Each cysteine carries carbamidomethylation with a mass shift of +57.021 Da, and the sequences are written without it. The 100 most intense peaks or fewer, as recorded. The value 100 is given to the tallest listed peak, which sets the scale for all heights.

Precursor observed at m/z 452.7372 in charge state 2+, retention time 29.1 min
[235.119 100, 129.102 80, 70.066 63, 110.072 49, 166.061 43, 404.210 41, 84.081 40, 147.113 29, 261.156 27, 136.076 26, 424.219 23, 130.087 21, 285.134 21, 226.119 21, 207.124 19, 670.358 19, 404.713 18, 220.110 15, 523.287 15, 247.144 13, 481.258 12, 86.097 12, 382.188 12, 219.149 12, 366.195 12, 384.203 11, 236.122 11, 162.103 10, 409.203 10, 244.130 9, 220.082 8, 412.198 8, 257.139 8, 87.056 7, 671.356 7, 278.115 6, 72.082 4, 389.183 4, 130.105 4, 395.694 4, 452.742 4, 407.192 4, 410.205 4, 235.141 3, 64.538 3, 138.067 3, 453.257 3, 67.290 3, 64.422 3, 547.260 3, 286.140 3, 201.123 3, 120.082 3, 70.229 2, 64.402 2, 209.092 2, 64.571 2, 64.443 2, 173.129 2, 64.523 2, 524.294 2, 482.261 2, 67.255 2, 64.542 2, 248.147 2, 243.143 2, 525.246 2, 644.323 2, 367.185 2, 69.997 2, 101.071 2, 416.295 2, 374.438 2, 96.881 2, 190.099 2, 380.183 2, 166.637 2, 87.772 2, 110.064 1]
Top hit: PHFVYNK 99%
Elemental formula: C44H61N11O10 | Calculated mass: 903.4603 Da | Share of listed intensity explained: 78% | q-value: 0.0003 | Source protein: Large ribosomal subunit protein bL9m (mRpL9, Q9VF89) | Protein's organism: Drosophila melanogaster | Measured neutral mass: 903.460 Da | Order taken from the database: none
Peak annotations:
m/z 70.07: immonium P
m/z 72.08: immonium V
m/z 84.08: immonium K-NH3
m/z 87.06: immonium N
m/z 110.07: immonium H
m/z 120.08: immonium F
m/z 129.10: y1-H2O
m/z 130.09: y1-NH3
m/z 130.11: y1-H2O 13C
m/z 136.08: immonium Y
m/z 147.11: y1
m/z 207.12: a2
m/z 219.15: FV-CO internal
m/z 235.12: b2
m/z 236.12: b2 13C
m/z 243.14: y2-H2O
m/z 244.13: y2-NH3
m/z 247.14: FV internal
m/z 248.15: FV internal 13C
m/z 257.14: HF-CO internal
m/z 261.16: y2
m/z 278.12: YN internal
m/z 285.13: HF internal
m/z 286.14: HF internal 13C
m/z 382.19: b3
m/z 384.20: HFV internal
m/z 395.69: y6-NH3 2+
m/z 404.21: y6 2+
m/z 404.71: y6 2+ 13C
m/z 407.19: y3-NH3
m/z 410.21: FVY internal
m/z 424.22: y3
m/z 481.26: b4
m/z 482.26: b4 13C
m/z 523.29: y4
m/z 524.29: y4 13C
m/z 644.32: b5
m/z 670.36: y5
m/z 671.36: y5 13C

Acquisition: Origin (species): Drosophila melanogaster. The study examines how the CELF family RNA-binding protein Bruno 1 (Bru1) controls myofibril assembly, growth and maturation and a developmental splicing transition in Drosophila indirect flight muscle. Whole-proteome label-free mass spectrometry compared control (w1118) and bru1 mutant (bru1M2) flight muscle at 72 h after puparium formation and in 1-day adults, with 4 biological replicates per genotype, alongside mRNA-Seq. Recorded for this sample: material: flight muscle. The protein sample was treated with trypsin for digestion. The instrument was Q Exactive HF, and the fragmentation method was HCD.